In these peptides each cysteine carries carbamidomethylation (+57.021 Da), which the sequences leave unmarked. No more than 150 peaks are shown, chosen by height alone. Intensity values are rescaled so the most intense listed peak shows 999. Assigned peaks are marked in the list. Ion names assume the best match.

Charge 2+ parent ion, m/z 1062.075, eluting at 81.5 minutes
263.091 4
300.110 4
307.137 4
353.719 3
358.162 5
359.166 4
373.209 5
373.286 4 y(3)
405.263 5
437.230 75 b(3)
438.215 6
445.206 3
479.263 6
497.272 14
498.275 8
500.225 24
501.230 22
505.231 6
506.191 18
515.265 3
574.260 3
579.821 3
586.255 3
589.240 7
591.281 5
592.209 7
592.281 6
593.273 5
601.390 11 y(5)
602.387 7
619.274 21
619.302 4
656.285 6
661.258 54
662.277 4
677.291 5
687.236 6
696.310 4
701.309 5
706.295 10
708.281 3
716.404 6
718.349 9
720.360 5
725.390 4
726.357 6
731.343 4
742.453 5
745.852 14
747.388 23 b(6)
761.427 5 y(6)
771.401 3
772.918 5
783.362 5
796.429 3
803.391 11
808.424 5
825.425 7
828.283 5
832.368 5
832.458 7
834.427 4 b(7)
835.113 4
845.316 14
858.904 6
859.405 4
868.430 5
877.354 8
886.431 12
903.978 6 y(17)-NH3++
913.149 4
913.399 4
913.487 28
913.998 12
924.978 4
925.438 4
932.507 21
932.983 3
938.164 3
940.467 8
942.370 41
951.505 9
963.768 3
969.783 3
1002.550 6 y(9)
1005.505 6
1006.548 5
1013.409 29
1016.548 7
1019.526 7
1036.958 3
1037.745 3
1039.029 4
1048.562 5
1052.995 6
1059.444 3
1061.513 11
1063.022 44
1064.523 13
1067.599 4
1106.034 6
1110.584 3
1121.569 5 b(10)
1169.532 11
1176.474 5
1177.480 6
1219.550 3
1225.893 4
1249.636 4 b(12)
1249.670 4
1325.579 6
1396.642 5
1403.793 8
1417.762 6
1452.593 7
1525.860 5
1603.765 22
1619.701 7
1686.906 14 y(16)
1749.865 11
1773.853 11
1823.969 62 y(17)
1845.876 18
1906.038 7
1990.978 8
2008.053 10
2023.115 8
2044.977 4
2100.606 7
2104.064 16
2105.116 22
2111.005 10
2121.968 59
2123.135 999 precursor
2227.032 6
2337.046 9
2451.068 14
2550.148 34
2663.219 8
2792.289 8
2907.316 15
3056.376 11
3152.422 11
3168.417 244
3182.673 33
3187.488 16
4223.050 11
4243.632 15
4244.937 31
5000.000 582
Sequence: IWHPNVSSVTGAICLDILK
Confidence in the match: low, 60%
Next best: none of these, low, 40%
Neutral mass: 2122.135 Da

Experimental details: The sample analysed here came from Adineta vaga. Sample conditions: material: whole animal soluble protein extract. Digest: trypsin. The mass spectrometer was timsTOF Pro.